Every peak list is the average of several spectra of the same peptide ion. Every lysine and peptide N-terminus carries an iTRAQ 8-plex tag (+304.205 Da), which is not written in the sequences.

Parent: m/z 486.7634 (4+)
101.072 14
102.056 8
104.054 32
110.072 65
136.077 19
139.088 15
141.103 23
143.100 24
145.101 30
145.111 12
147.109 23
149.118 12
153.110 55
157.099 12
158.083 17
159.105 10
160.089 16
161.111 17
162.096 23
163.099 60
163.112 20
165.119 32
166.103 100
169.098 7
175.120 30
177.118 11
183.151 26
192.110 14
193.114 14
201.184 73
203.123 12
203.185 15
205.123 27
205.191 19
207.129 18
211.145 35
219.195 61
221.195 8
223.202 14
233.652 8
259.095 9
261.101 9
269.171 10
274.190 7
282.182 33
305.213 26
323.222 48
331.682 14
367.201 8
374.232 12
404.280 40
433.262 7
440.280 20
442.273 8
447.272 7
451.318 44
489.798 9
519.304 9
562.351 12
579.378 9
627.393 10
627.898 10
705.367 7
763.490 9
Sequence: VMDSNDLEKER - good, 90%
Formula: C67[13C]14H138N22[15N]2O28S; Cleavages seen: 5 of 10; Stretches of unproven order: D3-D6, E8-E10
Annotated peaks: 175.120 is y1, 433.262 is y4^2, 489.798 is y5^2, 705.367 is y9^2, 404.280 is b1, 102.056 is immonium E, 104.054 is immonium M, 305.213 is cleaved tag

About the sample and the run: The sample comes from Escherichia coli. Note that fragmentation was by HCD.